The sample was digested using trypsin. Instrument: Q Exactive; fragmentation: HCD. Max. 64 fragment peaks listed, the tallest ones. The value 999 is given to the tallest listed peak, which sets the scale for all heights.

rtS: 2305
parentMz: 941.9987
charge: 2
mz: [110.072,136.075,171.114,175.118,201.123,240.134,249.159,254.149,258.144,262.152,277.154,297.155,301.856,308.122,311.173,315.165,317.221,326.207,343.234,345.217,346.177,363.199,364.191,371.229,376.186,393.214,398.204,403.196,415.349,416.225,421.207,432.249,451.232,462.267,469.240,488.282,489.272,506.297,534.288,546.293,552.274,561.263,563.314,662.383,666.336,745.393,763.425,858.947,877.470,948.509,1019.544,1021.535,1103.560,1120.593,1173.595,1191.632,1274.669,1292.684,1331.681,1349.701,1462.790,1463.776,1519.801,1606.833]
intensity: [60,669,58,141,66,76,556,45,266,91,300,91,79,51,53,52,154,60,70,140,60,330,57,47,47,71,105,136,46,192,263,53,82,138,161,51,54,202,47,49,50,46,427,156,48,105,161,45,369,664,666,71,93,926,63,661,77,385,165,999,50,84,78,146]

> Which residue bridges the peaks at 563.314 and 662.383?
Delta = 99.069; match: valine (V) (residue mass 99.068).

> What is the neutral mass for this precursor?
Multiplying (m/z − 1.00728) by 2 gives a neutral mass of 1881.983 Da.

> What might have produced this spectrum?
YLSGLGTATAANTVTVTSR
Chance of being right: 99%

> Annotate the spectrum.
1349.701: y14 | 1120.593: y11 | 136.075: immonium Y | 1019.544: y10 | 948.509: y9 | 1191.632: y12 | 249.159: a2 | 563.314: y5 | 1292.684: y13 | 877.470: y8 | 363.199: y3 | 277.154: b2 | 258.144: int LSG | 421.207: b4 | 506.297: a5 | 1331.681: y14-H2O | 763.425: y7 | 662.383: y6 | 1606.833: y17 | 175.118: y1 | 462.267: y4 | 403.196: b4-H2O | 745.393: b8-H2O | 1103.560: y11-NH3 | 297.155: int NTV-H2O | 262.152: y2 | 1519.801: y16 | 1274.669: y13-H2O | 240.134: int LSG-H2O | 393.214: a4 | 201.123: int LS | 346.177: b3-H2O | 171.114: int GL | 364.191: b3 | 315.165: int NTV | 1462.790: y15 | 546.293: y5-NH3 | 534.288: b5 | 371.229: int LSGL

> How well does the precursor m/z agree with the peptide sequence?
The deviation from the calculated m/z of 941.9971 is +1.7 ppm.

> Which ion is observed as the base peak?
mz=1349.701; ion=y14; description=the last 14 residues (GTATAANTVTVTSR), charge 1+